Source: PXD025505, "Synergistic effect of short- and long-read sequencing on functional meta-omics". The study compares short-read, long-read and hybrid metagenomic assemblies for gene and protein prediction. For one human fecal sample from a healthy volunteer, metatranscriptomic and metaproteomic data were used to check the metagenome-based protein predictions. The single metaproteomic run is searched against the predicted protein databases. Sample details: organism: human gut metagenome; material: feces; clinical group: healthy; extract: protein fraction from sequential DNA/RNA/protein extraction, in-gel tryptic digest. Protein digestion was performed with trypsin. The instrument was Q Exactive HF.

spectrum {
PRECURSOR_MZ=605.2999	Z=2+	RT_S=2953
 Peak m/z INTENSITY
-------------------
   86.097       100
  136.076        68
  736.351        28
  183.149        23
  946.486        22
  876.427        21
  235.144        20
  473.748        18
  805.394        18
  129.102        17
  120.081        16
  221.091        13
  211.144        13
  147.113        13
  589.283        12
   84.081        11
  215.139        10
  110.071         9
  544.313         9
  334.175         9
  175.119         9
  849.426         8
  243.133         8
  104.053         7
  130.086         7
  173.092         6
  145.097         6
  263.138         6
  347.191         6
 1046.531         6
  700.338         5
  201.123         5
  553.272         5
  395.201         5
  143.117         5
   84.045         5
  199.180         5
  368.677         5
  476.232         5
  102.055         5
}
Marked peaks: y1 +K = 147.113 | y3 +AE = 347.191 | y4 +E = 476.232 | y7 +SIE = 805.394 | y8 +A = 876.427 | y10 +GI = 1046.531 | b2 +YG = 221.091 | b3 +I = 334.175 | y1-H2O = 129.102 | y1-NH3 = 130.086 | int(SI) = 201.123 | int(IE-CO) = 215.139 | int(IE) = 243.133 | immonium E-H2O = 84.045 | immonium K-NH3 = 84.081 | immonium L/I = 86.097 | immonium E = 102.055 | immonium Y = 136.076
Interpretation: YGIASIEEAEK (confidence 99%)
Modified residues: none; Formula: C53H84N12O20; Error: -6.0 ppm; Explained intensity: 57%; Backbone bonds with an ion: 7 of 10; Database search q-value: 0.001; Precursor neutral mass: 1208.585 Da